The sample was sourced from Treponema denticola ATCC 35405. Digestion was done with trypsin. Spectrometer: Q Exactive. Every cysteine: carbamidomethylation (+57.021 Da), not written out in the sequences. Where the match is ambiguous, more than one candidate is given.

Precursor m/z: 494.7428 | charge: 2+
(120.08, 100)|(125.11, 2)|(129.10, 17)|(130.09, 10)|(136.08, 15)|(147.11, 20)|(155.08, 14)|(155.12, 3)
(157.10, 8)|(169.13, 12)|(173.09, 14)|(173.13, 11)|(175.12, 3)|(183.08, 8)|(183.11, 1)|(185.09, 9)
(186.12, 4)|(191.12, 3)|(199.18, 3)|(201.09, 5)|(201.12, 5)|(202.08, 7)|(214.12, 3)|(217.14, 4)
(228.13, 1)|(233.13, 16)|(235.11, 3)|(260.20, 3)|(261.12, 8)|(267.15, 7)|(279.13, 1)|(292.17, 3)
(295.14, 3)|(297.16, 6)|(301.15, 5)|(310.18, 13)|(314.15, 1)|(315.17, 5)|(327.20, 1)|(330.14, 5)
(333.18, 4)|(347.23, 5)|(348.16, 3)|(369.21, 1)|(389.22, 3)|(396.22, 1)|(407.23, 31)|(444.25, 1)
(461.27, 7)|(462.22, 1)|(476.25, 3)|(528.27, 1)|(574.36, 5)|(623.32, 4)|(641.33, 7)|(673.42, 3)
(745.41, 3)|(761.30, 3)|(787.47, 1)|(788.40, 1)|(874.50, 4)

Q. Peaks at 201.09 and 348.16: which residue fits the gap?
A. The observed gap, 147.07, agrees with the residue mass of phenylalanine (F), 147.07.

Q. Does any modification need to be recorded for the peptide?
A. No reportable modification.

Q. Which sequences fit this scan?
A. EAFFSPYK (99%)

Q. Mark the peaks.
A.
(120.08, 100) imm F|(125.11, 2) ?|(129.10, 17) y1-H2O|(130.09, 10) y1-NH3|(136.08, 15) imm Y|(147.11, 20) y1|(155.08, 14) ?|(155.12, 3) ?
(157.10, 8) internal-SP-CO|(169.13, 12) ?|(173.09, 14) a2|(173.13, 11) ?|(175.12, 3) ?|(183.08, 8) b2-H2O|(183.11, 1) ?|(185.09, 9) internal-SP
(186.12, 4) ?|(191.12, 3) ?|(199.18, 3) ?|(201.09, 5) b2|(201.12, 5) ?|(202.08, 7) ?|(214.12, 3) ?|(217.14, 4) ?
(228.13, 1) ?|(233.13, 16) internal-PY-CO|(235.11, 3) internal-FS|(260.20, 3) ?|(261.12, 8) internal-PY|(267.15, 7) internal-FF-CO|(279.13, 1) ?|(292.17, 3) y2-H2O
(295.14, 3) internal-FF|(297.16, 6) ?|(301.15, 5) ?|(310.18, 13) y2|(314.15, 1) ?|(315.17, 5) ?|(327.20, 1) ?|(330.14, 5) b3-H2O
(333.18, 4) ?|(347.23, 5) ?|(348.16, 3) b3|(369.21, 1) ?|(389.22, 3) y3-H2O|(396.22, 1) ?|(407.23, 31) y3|(444.25, 1) ?
(461.27, 7) ?|(462.22, 1) ?|(476.25, 3) y4-H2O|(528.27, 1) ?|(574.36, 5) ?|(623.32, 4) y5-H2O|(641.33, 7) y5|(673.42, 3) ?
(745.41, 3) ?|(761.30, 3) ?|(787.47, 1) ?|(788.40, 1) y6|(874.50, 4) ?